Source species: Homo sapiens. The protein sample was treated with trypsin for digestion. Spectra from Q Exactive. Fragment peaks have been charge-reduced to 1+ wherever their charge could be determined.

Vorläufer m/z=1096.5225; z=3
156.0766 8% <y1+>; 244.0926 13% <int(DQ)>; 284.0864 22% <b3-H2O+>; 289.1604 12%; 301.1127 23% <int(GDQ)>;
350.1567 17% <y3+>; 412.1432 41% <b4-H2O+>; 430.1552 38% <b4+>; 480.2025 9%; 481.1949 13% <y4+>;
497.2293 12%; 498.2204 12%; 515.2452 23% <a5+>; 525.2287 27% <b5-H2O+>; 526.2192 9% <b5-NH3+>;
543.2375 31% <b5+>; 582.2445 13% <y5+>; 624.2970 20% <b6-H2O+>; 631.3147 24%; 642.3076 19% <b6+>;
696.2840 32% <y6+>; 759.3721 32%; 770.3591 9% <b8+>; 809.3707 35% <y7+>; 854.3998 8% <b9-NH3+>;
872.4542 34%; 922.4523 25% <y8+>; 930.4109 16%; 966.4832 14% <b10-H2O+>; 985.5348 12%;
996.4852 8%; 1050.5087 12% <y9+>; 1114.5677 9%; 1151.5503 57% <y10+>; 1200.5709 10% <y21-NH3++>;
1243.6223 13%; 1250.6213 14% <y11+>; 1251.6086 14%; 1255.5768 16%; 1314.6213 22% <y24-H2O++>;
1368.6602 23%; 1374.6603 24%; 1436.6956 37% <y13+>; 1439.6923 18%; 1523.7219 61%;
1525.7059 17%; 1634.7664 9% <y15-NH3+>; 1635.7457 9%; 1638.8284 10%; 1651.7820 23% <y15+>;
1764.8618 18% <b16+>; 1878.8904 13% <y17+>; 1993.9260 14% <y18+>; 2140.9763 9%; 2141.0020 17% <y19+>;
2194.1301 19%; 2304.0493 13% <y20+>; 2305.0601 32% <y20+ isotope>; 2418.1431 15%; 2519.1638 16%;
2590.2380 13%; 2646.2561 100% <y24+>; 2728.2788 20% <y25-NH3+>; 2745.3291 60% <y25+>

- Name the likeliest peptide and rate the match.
  EGDQIVGATIYFDNLQSGEVTQLLNTMGHH
Certainty: 99%

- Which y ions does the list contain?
  y1, y3, y4, y5, y6, y7, y8, y9, y10, y11, y13, y15, y17, y18, y19, y20, y24 and y25.

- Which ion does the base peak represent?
  The peak at m/z 2646.2561 comes from y24+, that is, the last 24 residues (GATIYFDNLQSGEVTQLLNTMGHH), charge 1+.

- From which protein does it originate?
  Neuroblast differentiation-associated protein AHNAK (AHNAK, Q09666), residues 51 to 80.

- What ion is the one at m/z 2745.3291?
  The identity of the m/z 2745.3291 peak is y25+: the last 25 residues (VGATIYFDNLQSGEVTQLLNTMGHH), charge 1+.